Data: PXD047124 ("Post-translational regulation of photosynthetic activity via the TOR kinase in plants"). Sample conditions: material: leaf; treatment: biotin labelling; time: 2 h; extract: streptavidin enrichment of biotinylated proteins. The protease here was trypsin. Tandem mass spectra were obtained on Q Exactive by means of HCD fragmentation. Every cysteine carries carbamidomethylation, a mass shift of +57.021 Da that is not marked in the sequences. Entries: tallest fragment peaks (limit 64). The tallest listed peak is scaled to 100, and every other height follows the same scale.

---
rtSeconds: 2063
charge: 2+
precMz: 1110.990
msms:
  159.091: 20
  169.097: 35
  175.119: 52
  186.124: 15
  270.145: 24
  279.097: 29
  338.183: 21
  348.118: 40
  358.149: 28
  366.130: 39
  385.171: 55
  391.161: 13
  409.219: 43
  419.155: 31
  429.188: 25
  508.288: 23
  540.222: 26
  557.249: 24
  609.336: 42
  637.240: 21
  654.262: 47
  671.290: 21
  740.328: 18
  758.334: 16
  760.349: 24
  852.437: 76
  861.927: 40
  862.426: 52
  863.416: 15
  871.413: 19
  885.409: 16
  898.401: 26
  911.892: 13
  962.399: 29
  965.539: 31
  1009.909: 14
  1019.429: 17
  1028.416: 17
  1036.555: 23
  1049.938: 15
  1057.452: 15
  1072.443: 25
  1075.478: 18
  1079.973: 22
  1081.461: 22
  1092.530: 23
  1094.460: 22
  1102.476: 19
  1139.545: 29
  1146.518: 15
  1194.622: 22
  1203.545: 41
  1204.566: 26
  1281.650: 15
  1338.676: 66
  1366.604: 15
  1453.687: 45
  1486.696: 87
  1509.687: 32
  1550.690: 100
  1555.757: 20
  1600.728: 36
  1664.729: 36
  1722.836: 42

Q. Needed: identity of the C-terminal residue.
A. Arginine (R)

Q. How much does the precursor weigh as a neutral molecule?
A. (m/z − 1.00728) × 2 = 2219.965 Da.

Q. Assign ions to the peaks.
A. 175.119 = y1+ +R | 760.349 = y5+ | 962.399 = y7+ +SD | 1203.545 = y10+ +GAL | 1366.604 = y11+ +Y | 1550.690 = y13+ +PS | 1664.729 = y14+ +N | 358.149 = b3+ +WGN | 429.188 = b4+ +A | 557.249 = b5+ +Q | 671.290 = b6+ +N | 1075.478 = b10+ | 1146.518 = b11+ +A | 898.401 = y7-CH4SO+ | 1139.545 = y10-CH4SO+ | 1486.696 = y13-CH4SO+ | 540.222 = b5-NH3+ | 654.262 = b6-NH3+ | 1057.452 = b10-H2O+ | 1102.476 = p-NH3++ | 348.118 = int(SDY-H2O) | 366.130 = int(SDY) | 159.091 = immonium W

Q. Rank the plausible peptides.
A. WGNAQNPSYGALSDYQFM[+15.9949]R
Confidence: 99%

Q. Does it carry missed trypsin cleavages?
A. It has none.

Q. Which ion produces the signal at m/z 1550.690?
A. m/z 1550.690 = y13+; the last 13 residues (PSYGALSDYQFMR), charge 1+.